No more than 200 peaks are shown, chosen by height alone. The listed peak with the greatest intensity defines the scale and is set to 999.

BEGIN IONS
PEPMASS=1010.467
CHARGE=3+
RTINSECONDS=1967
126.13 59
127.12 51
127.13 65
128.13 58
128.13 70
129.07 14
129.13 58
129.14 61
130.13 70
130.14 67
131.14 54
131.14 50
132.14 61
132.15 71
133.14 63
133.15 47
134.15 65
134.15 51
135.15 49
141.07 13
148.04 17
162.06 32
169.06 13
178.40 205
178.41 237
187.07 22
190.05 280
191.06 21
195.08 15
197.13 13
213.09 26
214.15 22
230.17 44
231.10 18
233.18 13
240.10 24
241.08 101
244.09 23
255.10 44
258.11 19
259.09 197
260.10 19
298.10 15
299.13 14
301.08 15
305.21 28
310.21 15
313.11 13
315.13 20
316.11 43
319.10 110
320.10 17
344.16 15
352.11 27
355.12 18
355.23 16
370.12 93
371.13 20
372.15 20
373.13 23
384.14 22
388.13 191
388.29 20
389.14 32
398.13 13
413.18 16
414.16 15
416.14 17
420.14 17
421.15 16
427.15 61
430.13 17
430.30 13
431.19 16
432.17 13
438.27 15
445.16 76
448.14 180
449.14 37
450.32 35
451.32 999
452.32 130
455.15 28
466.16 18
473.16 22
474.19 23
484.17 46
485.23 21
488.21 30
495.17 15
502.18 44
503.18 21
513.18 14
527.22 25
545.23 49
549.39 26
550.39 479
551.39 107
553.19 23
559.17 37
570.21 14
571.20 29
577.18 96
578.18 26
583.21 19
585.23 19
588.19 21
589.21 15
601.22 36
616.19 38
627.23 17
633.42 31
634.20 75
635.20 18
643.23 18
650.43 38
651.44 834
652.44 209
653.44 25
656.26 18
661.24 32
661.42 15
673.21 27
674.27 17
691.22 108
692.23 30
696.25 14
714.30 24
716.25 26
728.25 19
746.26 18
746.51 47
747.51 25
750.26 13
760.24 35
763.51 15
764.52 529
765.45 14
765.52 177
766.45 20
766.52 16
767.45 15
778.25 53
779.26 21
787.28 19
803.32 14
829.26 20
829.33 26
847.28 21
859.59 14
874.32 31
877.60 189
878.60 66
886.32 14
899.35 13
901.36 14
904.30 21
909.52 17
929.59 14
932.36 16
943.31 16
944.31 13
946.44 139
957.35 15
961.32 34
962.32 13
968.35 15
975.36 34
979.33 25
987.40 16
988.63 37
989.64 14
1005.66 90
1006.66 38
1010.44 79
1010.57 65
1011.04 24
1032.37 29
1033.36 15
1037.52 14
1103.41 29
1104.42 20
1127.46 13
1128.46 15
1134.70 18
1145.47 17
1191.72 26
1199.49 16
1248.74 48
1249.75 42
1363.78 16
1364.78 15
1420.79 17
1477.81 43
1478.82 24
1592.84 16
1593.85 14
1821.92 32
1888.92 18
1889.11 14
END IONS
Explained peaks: 451.32 y1 +K[+304.2071], 550.39 y2 +V, 651.44 y3 +T, 764.52 y4 +L, 877.60 y5 +L, 1005.66 y6 +Q, 1134.70 y7 +E, 1191.72 y8 +G, 1248.74 y9 +G, 1363.78 y10 +D, 1420.79 y11 +G, 1477.81 y12 +G, 1592.84 y13 +D, 190.05 b1 +[+42.0106]-M[+15.9949], 319.10 b2 +E, 448.14 b3 +E, 577.18 b4 +E, 634.20 b5 +G, 691.22 b6 +G, 778.25 b7 +S, 979.33 b10 +SGG, 633.42 y3-H2O, 746.51 y4-H2O, 859.59 y5-H2O, 430.30 y5-H2O^2, 988.63 y6-NH3, 255.10 b2-CH4SO, 301.08 b2-H2O, 384.14 b3-CH4SO, 430.13 b3-H2O, 513.18 b4-CH4SO, 559.17 b4-H2O, 570.21 b5-CH4SO, 616.19 b5-H2O, 627.23 b6-CH4SO, 673.21 b6-H2O, 760.24 b7-H2O, 847.28 b8-H2O, 904.30 b9-H2O, 961.32 b10-H2O, 162.06 a1, 420.14 a3, 750.26 a7, 129.07 internal GA, 169.06 internal EG-H2O, 187.07 internal EG, 231.10 internal EE-CO, 240.10 internal EQ-H2O, 241.08 internal EE-H2O, 244.09 internal EGG, 258.11 internal EQ, 259.09 internal EE, 298.10 internal EEG-H2O, 315.13 internal GEQ, 316.11 internal EEG, 355.23 internal QLL, 370.12 internal EEE-H2O, 372.15 internal GGEQ, 373.13 internal EEGG, 388.13 internal EEE, 445.16 internal EEEG, 305.21 tag ion, 126.13 reporter, 127.12 reporter, 127.13 reporter, 128.13 reporter, 128.13 reporter, 129.13 reporter, 129.14 reporter, 130.13 reporter, 130.14 reporter, 131.14 reporter, 131.14 reporter, 132.14 reporter, 132.15 reporter, 133.14 reporter, 133.15 reporter, 134.15 reporter, 134.15 reporter, 135.15 reporter, 191.06 b1 M+1, 260.10 internal EE M+1, 320.10 b2 M+1, 371.13 internal EEE-H2O M+1, 389.14 internal EEE M+1, 449.14 b3 M+1, 452.32 y1 M+1, 551.39 y2 M+1, 578.18 b4 M+1, 635.20 b5 M+1, 652.44 y3 M+1, 653.44 y3 M+2, 692.23 b6 M+1, 747.51 y4-H2O M+1, 765.52 y4 M+1, 766.52 y4 M+2, 779.26 b7 M+1, 878.60 y5 M+1, 962.32 b10-H2O M+1, 989.64 y6-NH3 M+1, 1006.66 y6 M+1, 1249.75 y9 M+1, 1364.78 y10 M+1, 1478.82 y12 M+1, 1593.85 y13 M+1
Assignment: [+42.0106]-M[+15.9949]EEEGGSSGGAAGTSADGGDGGEQLLTVK[+304.2071]
Estimated confidence: 0.99
PTMs: acetylation on the N-terminus, oxidation on M1 and a TMTpro tag on K29; Calculated monoisotopic mass: 3028.3740 Da; Backbone bonds with an ion: 21 of 28; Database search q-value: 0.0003

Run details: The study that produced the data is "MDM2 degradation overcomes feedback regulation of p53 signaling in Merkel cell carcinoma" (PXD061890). Biological source: Homo sapiens. Protein cleavage by trypsin. Precursors were fragmented using HCD; instrument: Orbitrap Fusion Lumos.